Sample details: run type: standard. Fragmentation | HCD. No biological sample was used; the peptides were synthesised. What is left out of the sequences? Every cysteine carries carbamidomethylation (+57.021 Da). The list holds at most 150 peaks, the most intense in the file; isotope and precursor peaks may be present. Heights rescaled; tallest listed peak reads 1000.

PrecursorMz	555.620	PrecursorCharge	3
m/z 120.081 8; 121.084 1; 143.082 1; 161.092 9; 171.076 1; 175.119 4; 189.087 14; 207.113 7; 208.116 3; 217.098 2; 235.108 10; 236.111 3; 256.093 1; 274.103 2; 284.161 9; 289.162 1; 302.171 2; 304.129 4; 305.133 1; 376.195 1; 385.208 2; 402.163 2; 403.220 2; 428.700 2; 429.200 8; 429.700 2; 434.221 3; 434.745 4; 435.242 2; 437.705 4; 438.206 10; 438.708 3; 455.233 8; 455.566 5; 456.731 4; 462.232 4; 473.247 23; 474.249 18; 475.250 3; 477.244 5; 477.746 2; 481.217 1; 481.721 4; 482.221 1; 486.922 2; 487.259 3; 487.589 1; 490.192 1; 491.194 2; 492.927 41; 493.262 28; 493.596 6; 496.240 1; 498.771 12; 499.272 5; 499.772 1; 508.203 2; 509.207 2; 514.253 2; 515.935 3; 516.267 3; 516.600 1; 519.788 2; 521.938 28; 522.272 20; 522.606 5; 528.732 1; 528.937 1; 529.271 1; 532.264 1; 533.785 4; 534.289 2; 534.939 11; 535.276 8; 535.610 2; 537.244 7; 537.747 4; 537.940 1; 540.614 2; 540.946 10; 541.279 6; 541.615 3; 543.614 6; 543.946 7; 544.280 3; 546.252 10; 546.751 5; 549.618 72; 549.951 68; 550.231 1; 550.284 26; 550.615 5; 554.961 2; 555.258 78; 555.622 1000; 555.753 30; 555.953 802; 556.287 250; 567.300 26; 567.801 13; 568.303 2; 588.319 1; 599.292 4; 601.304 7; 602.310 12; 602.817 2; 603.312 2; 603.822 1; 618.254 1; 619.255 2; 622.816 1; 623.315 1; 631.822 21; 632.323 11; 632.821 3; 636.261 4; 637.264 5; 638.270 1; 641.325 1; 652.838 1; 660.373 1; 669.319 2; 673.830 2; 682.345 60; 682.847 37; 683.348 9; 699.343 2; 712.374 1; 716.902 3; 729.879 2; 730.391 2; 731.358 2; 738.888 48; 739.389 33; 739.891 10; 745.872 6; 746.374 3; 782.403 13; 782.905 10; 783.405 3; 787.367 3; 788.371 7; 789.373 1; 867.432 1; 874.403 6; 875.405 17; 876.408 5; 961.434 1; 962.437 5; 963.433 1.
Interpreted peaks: 175.12 y1; 462.23 y4; 599.29 y5; 712.37 y6; 434.75 y7²⁺; 498.77 y8²⁺; 567.30 y9²⁺; 631.82 y10²⁺; 682.35 y11²⁺; 455.23 y11³⁺; 738.89 y12²⁺; 492.93 y12³⁺; 782.40 y13²⁺; 521.94 y13³⁺; 189.09 b2; 302.17 b3; 403.22 b4; 532.26 b5; 669.32 b6; 477.24 b8²⁺; 533.79 b9²⁺; 602.31 b10²⁺; 652.84 b11²⁺; 745.87 b13²⁺; 622.82 y10-H2O²⁺; 673.83 y11-NH3²⁺; 729.88 y12-H2O²⁺; 171.08 b2-H2O; 284.16 b3-H2O; 385.21 b4-H2O; 514.25 b5-H2O; 161.09 a2; 641.33 a6; 549.62 precursor-H2O³⁺; 555.62 precursor³⁺; 455.57 y11³⁺ isotope; 477.75 b8²⁺ isotope; 493.26 y12³⁺ isotope; 493.60 y12³⁺ 2nd isotope; 499.27 y8²⁺ isotope; 499.77 y8²⁺ 2nd isotope; 522.27 y13³⁺ isotope; 522.61 y13³⁺ 2nd isotope; 534.29 b9²⁺ isotope; 549.95 precursor-H2O³⁺ isotope; 550.28 precursor-H2O³⁺ 2nd isotope; 550.62 precursor-H2O³⁺ 3rd isotope; 555.95 precursor³⁺ isotope; 556.29 precursor³⁺ 2nd isotope; 567.80 y9²⁺ isotope; 568.30 y9²⁺ 2nd isotope; 602.82 b10²⁺ isotope; 623.32 y10-H2O²⁺ isotope; 632.32 y10²⁺ isotope; 632.82 y10²⁺ 2nd isotope; 682.85 y11²⁺ isotope; 683.35 y11²⁺ 2nd isotope; 739.39 y12²⁺ isotope; 739.89 y12²⁺ 2nd isotope; 746.37 b13²⁺ isotope; 782.91 y13²⁺ isotope; 783.41 y13²⁺ 2nd isotope
Leading candidate: TSLTEHQRIHTGER (almost certain, 99%)
Mods: none | Calculated monoisotopic mass: 1663.8390 Da | Matched intensity: 86% | Backbone bonds with an ion: 12 of 13 | Observed mass: 1663.838 Da | Order not shown by the fragments: G12-E13